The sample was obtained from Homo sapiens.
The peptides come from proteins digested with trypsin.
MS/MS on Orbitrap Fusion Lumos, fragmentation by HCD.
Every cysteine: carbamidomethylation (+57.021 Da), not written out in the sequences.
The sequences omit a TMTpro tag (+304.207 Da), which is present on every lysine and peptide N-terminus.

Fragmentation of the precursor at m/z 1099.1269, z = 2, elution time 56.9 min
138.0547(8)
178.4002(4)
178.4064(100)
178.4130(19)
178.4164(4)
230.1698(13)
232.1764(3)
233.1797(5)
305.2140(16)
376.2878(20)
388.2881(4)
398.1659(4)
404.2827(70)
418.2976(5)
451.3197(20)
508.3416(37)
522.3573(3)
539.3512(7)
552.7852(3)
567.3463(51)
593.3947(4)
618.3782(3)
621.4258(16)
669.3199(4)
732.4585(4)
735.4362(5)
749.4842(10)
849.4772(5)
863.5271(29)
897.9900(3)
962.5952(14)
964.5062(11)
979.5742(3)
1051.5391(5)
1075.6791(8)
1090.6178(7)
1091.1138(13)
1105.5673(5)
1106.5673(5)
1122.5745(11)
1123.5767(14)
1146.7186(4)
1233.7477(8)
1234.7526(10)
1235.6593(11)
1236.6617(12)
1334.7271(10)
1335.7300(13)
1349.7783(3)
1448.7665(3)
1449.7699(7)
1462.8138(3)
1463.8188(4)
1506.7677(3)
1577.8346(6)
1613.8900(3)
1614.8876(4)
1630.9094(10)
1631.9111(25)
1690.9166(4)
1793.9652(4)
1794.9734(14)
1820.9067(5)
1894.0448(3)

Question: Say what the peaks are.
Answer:
y1	451.3197
y2	508.3416
y3	621.4258
y4	749.4842
y5	863.5271
y6	962.5952
y7	1075.6791
y8	1146.7186
y9	1233.7477
y11	1462.8138
y13	1630.9094
y14	1793.9652
b1	404.2827
b2	567.3463
b4	735.4362
b5	849.4772
b6	964.5062
b7	1051.5391
b8	1122.5745
b9	1235.6593
b10	1334.7271
b11	1448.7665
y4-NH3	732.4585
y13-NH3	1613.8900
a1	376.2878
a2	539.3512
precursor-NH3²⁺	1090.6178
int. PAND	398.1659
whole tag	305.2140
precursor-NH3²⁺ 13C	1091.1138
b8 13C	1123.5767
y9 13C	1234.7526
b9 13C	1236.6617
b10 13C	1335.7300
y11 13C	1463.8188
y13-NH3 13C	1614.8876

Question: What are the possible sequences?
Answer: VYPANDSALVNQLGK, probability 99%

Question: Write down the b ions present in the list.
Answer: b1, b2, b4, b5, b6, b7, b8, b9, b10 and b11.